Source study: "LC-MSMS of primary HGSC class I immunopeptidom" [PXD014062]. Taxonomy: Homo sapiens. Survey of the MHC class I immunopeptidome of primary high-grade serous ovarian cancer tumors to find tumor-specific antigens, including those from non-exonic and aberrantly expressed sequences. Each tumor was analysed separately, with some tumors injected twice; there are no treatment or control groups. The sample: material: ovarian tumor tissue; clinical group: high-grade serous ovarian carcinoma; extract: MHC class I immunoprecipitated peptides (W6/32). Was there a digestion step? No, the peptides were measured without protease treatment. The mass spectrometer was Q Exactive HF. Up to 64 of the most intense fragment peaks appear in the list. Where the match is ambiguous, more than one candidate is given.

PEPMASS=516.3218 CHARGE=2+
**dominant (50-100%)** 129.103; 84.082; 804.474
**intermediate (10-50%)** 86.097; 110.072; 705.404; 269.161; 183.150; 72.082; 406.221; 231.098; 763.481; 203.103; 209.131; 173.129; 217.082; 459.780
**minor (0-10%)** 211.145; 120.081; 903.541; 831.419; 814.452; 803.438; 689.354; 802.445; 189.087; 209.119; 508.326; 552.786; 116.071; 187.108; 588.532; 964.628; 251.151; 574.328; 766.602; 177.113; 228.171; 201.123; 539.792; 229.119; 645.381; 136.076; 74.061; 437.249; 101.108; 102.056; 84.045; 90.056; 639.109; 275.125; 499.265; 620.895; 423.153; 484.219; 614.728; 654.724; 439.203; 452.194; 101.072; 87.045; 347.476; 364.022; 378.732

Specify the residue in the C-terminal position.
Leucine or isoleucine [L/I].

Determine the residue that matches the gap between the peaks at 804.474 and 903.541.
The two peaks differ by 99.067; this matches valine (V), residue mass 99.068.

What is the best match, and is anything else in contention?
KVVSVLHHL
Confidence: 99%
Other possibilities: none

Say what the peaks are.
84.082 → immonium K-NH3
804.474 → y7
86.097 → immonium L/I
110.072 → immonium H
705.404 → y6
269.161 → y2
72.082 → immonium V
406.221 → y3
763.481 → b7
211.145 → b2-NH3
903.541 → y8
251.151 → y2-H2O
228.171 → b2
437.249 → int SVLH
101.108 → a1

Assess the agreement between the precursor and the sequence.
We calculate m/z 516.3217, so the error is +0.3 ppm.

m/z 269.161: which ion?
m/z 269.161, ion y2, the last 2 residues (HL), charge 1+.

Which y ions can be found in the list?
y2, y3, y6, y7 and y8.

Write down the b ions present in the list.
b2 and b7.